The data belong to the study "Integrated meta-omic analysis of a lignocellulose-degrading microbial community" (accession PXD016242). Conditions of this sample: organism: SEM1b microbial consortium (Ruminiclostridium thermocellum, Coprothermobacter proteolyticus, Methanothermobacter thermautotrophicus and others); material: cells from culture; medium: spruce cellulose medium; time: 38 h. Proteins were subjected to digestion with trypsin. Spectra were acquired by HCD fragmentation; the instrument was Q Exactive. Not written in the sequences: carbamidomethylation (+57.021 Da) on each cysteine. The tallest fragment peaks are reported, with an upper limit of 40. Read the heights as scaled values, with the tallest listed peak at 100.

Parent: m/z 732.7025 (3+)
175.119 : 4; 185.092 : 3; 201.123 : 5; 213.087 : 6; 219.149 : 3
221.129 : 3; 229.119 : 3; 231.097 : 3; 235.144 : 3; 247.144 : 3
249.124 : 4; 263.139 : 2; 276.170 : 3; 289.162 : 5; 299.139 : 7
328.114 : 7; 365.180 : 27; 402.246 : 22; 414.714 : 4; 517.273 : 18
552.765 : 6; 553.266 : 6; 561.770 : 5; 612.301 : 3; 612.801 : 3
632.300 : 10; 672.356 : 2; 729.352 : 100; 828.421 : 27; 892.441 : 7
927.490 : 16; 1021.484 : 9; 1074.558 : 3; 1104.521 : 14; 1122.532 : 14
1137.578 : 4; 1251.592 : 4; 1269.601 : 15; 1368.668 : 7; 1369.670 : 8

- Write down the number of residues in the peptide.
  Length: 20 residues.

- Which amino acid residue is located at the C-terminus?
  R (arginine).

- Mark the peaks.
  y_1 175.119 | internal PD-CO 185.092 | internal DI-CO 201.123 | internal PD 213.087 | internal FV-CO 219.149 | internal TF-CO 221.129 | internal DI 229.119 | internal TE 231.097 | internal FV 247.144 | internal TF 249.124 | y_3 289.162 | internal PDD 328.114 | y_7++ 365.180 | y_4 402.246 | y_8++ 414.714 | y_5 517.273 | b_10-H2O++ 552.765 | b_10-H2O++ 13C 553.266 | b_10++ 561.770 | y_6 632.300 | b_6 672.356 | y_7 729.352 | y_8 828.421 | b_8 892.441 | y_9 927.490 | b_9 1021.484 | y_10 1074.558 | b_10-H2O 1104.521 | b_10 1122.532 | b_11-H2O 1251.592 | b_11 1269.601 | b_12 1368.668 | b_12 13C 1369.670

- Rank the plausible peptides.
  {"KLATEEGYETFVVPDDIGGR": "99%"}